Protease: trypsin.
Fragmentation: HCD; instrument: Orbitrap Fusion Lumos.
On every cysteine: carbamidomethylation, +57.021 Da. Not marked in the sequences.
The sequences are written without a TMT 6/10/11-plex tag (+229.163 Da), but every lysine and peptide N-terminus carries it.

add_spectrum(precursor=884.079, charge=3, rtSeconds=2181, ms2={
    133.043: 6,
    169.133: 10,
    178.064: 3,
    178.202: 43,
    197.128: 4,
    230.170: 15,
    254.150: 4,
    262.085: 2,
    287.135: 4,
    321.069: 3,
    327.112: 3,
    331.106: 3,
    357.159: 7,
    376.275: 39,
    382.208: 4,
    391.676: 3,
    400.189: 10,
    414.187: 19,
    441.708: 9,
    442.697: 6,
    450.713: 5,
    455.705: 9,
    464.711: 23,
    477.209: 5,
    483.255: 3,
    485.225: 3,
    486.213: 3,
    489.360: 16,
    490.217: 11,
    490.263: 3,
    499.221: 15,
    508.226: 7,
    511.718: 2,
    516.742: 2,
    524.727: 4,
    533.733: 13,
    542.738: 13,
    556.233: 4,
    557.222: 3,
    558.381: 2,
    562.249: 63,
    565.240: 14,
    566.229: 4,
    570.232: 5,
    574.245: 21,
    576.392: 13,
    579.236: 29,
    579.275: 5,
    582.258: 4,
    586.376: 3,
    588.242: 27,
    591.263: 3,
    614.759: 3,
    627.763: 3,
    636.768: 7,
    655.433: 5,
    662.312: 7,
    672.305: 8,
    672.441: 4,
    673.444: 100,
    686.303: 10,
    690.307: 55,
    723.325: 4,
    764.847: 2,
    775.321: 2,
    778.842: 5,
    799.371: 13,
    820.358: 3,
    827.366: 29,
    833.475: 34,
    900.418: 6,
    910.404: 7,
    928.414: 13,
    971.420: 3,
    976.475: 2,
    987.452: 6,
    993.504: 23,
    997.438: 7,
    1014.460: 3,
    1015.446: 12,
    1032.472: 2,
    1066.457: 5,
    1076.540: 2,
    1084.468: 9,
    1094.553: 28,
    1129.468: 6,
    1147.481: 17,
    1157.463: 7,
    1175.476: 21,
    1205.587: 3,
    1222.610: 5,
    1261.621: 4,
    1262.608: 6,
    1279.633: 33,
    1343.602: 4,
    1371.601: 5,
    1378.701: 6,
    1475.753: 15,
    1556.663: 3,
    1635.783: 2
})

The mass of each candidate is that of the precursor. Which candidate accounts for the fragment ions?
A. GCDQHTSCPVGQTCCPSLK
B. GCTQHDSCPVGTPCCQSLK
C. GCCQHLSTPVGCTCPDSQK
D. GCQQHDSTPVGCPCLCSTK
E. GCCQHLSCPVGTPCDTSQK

A, that is, GCDQHTSCPVGQTCCPSLK.

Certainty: high, 99%
Fragment assignments: y1+ at 376.275; y2+ at 489.360; y3+ at 576.392; y4+ at 673.444; y5+ at 833.475; y6+ at 993.504; y7+ at 1094.553; y8+ at 1222.610; y9+ at 1279.633; y10+ at 1378.701; y11+ at 1475.753; y12+ at 1635.783; b3+ at 562.249; b4+ at 690.307; b5+ at 827.366; b5++ at 414.187; b6+ at 928.414; b6++ at 464.711; b7+ at 1015.446; b7++ at 508.226; b8+ at 1175.476; b8++ at 588.242; b9++ at 636.768; b10+ at 1371.601; b10++ at 686.303; b12+ at 1556.663; b12++ at 778.842; y3-H2O+ at 558.381; y4-H2O+ at 655.433; y6-NH3+ at 976.475; y7-H2O+ at 1076.540; y8-NH3+ at 1205.587; y9-H2O+ at 1261.621; y9-NH3+ at 1262.608; b6-H2O+ at 910.404; b6-H2O++ at 455.705; b7-H2O+ at 997.438; b7-H2O++ at 499.221; b8-H2O+ at 1157.463; b8-H2O++ at 579.236; b9-H2O++ at 627.763; b13-H2O++ at 820.358; b18-NH3++ at 1129.468; a4+ at 662.312; a5+ at 799.371; a6+ at 900.418; a7+ at 987.452; a8+ at 1147.481; a10+ at 1343.602; internal-PV-CO at 169.133; internal-PV at 197.128; internal-PVG at 254.150; internal-TC at 262.085; internal-GQT at 287.135; internal-CC at 321.069; internal-CPV at 357.159; internal-PVGQ at 382.208; internal-PVGQT at 483.255; Imm-C(cam) at 133.043; cleaved tag at 230.170